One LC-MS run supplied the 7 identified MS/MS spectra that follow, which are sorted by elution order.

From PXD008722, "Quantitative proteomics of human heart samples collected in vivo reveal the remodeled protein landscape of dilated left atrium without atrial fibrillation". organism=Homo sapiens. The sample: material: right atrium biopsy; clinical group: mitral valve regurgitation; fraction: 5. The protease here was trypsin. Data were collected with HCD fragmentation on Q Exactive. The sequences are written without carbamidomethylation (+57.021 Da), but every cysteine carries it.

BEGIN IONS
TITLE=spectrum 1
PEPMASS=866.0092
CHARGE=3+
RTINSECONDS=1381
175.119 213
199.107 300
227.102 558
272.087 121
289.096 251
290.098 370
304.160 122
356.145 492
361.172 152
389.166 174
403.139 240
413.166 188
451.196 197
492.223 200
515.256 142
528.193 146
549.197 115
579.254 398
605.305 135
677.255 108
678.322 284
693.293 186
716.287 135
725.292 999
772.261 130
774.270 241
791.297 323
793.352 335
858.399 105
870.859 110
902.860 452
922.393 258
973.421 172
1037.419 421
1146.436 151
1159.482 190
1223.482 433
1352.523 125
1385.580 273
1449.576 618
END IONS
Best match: SSDVCQNPEEPEGEDEDVQM[Oxidation]ER picked at isotope +1 - 99%
Labelled peaks: 175.12 y1 | 199.11 int. PE-CO | 227.10 int. PE | 272.09 b3-H2O | 289.10 int. CQ | 290.10 b3 | 304.16 y2 | 356.15 int. PEE | 361.17 a4 | 389.17 b4 | 403.14 int. CQN | 413.17 int. EPEG | 451.20 y3 | 515.26 y4-CH4SO | 528.19 int. PEGED | 549.20 b5 | 579.25 y4 | 677.26 b6 | 678.32 y5 | 693.29 y12-CH4SO++ | 716.29 y12-H2O++ | 725.29 y12++ | 774.27 b7-NH3 | 791.30 b7 | 793.35 y6 | 858.40 y7-CH4SO | 870.86 y15-CH4SO++ | 902.86 y15++ | 922.39 y7 | 973.42 y8-CH4SO | 1037.42 y8 | 1146.44 b10 | 1159.48 y10-CH4SO | 1223.48 y10 | 1352.52 y11 | 1385.58 y12-CH4SO | 1449.58 y12

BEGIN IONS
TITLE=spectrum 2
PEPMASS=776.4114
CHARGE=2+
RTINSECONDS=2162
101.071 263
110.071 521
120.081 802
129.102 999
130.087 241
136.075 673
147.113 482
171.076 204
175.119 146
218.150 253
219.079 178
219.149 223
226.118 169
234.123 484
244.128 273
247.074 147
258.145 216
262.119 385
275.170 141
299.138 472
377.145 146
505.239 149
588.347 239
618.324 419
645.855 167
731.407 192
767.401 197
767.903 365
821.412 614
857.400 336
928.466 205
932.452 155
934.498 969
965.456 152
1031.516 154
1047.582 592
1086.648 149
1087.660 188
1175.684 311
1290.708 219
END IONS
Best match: NFDKILAEW[Dioxidation]KQK - 85%; alternatively other - 15%
Labelled peaks: 101.07 Imm-Q | 120.08 Imm-F | 129.10 y1-H2O | 130.09 y1-NH3 | 147.11 y1 | 234.12 a2 | 244.13 int. DK | 258.15 y2-NH3 | 262.12 b2 | 275.17 y2 | 377.15 b3 | 505.24 b4 | 588.35 y9++ | 618.32 b5 | 645.86 y10++ | 731.41 b6 | 767.40 parent-H2O++ | 767.90 parent-NH3++ | 821.41 y6 | 934.50 y7 | 1047.58 y8 | 1175.68 y9 | 1290.71 y10

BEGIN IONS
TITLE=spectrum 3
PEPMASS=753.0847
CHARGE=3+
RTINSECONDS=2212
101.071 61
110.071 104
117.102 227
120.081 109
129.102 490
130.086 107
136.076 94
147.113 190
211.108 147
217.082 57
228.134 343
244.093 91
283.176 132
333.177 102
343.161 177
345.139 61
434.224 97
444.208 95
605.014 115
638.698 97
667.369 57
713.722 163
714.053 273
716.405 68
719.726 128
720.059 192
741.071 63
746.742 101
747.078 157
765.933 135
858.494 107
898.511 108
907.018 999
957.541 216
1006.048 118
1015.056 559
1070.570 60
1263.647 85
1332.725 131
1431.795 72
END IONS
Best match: VQDTPGKVVGPIRFTNITGEK picked at isotope +1 - 99%
Labelled peaks: 101.07 Imm-Q | 120.08 Imm-F | 129.10 y1-H2O | 130.09 y1-NH3 | 147.11 y1 | 211.11 b2-NH3 | 217.08 int. DT | 228.13 b2 | 244.09 int. QD | 283.18 int. PGK | 333.18 y3 | 343.16 b3 | 345.14 int. QDT | 434.22 y4 | 444.21 b4 | 638.70 y18+++ | 716.41 y13++ | 719.73 y20+++ | 720.06 y20+++ 13C | 746.74 parent-H2O+++ | 747.08 parent-NH3+++ | 765.93 y14++ | 858.49 y16++ | 898.51 y17-NH3++ | 907.02 y17++ | 957.54 y18++ | 1006.05 y19-H2O++ | 1015.06 y19++ | 1070.57 y20-NH3++ | 1332.73 y12 | 1431.80 y13

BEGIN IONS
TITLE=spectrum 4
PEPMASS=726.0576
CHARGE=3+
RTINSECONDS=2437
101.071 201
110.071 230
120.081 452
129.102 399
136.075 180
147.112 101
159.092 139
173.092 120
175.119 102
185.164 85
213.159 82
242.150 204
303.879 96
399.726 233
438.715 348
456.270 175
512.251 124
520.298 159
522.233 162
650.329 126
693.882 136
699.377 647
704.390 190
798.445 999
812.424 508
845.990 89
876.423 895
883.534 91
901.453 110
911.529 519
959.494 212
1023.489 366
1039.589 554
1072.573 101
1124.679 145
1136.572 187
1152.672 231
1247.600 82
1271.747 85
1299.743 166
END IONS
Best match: ARALGTEVIQLFPEKGNM[Oxidation]GK picked at isotope +1 - 90%
Labelled peaks: 101.07 Imm-Q | 120.08 Imm-F | 129.10 y1-H2O | 147.11 y1 | 185.16 int. VI-CO | 213.16 int. VI | 242.15 int. IQ | 399.73 b8++ | 438.72 y8++ | 456.27 b9++ | 512.25 y9++ | 520.30 b10++ | 522.23 y5 | 650.33 y6 | 699.38 b7 | 704.39 parent-CH4SO+++ | 798.45 b8 | 812.42 y8-CH4SO | 876.42 y8 | 883.53 a9 | 911.53 b9 | 959.49 y9-CH4SO | 1023.49 y9 | 1039.59 b10 | 1072.57 y10-CH4SO | 1124.68 a11 | 1136.57 y10 | 1152.67 b11 | 1247.60 y11-NH3 | 1271.75 a12 | 1299.74 b12

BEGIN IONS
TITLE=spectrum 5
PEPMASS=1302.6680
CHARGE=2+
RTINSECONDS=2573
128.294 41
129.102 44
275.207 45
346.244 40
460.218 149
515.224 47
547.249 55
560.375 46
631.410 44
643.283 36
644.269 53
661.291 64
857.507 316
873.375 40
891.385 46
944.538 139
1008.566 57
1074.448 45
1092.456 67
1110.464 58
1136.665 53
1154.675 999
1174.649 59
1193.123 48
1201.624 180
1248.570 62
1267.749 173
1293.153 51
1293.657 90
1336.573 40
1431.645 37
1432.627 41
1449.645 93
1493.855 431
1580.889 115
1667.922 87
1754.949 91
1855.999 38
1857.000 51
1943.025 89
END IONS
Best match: NSPSFQSTSSSPEIPLSPEATLAKK picked at isotope +1 - 99%
Labelled peaks: 129.10 y1-H2O | 275.21 y2 | 346.24 y3 | 460.22 int. PSFQ | 515.22 b5-H2O | 547.25 int. PSFQS | 560.38 y5 | 631.41 y6 | 643.28 b6-H2O | 644.27 b6-NH3 | 661.29 b6 | 857.51 y8 | 944.54 y9 | 1092.46 b11-H2O | 1110.46 b11 | 1136.67 y11-H2O | 1154.68 y11 | 1201.62 y23++ | 1267.75 y12 | 1293.15 parent-H2O++ | 1293.66 parent-NH3++ | 1336.57 b13 | 1431.65 b14-H2O | 1432.63 b14-NH3 | 1449.65 b14 | 1493.86 y14 | 1580.89 y15 | 1667.92 y16 | 1754.95 y17 | 1856.00 y18 | 1857.00 y18 13C | 1943.03 y19

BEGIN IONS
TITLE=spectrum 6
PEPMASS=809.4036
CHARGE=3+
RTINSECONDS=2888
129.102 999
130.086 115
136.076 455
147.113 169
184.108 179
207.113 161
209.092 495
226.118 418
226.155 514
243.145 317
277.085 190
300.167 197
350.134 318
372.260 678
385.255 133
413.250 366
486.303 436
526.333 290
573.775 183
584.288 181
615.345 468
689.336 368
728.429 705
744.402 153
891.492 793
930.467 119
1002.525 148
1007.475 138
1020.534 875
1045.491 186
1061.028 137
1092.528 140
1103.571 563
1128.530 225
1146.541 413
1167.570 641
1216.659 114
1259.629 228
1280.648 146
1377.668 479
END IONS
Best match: NKGIIW[Dioxidation]GEDTLM[Oxidation]EYLENPKK - 90%
Labelled peaks: 129.10 y1-H2O | 130.09 y1-NH3 | 136.08 Imm-Y | 147.11 y1 | 226.12 b2-NH3 | 226.16 int. PK | 243.15 b2 | 277.09 int. M[Oxidation]E | 300.17 b3 | 372.26 y3 | 385.26 a4 | 413.25 b4 | 486.30 y4 | 526.33 b5 | 573.78 b10++ | 584.29 y9++ | 615.35 y5 | 728.43 y6 | 744.40 b6 | 891.49 y7 | 930.47 b8 | 1002.53 y8-H2O | 1007.48 y16++ | 1020.53 y8 | 1045.49 b9 | 1092.53 y18++ | 1103.57 y9-CH4SO | 1128.53 b10-H2O | 1146.54 b10 | 1167.57 y9 | 1216.66 y10-CH4SO | 1259.63 b11 | 1280.65 y10

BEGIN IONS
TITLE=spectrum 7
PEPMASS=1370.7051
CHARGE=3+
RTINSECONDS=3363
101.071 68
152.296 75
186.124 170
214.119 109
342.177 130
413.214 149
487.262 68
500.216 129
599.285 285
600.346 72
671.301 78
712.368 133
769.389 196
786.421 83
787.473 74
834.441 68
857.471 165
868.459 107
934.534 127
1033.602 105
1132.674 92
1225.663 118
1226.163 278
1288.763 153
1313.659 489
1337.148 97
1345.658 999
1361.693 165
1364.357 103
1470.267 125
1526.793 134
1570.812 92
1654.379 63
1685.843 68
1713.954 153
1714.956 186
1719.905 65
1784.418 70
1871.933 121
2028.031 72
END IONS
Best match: NVQAEEMVEFSSGLKGMSLNLEPDNVGVVVFGNDKLIK picked at isotope +3 - 90%
Labelled peaks: 101.07 Imm-Q | 186.12 a2 | 214.12 b2 | 342.18 b3 | 413.21 b4 | 671.30 b6 | 787.47 y7 | 934.53 y8 | 1033.60 y9 | 1132.67 y10 | 1288.76 y12 | 1713.95 y16 | 1714.96 y16 13C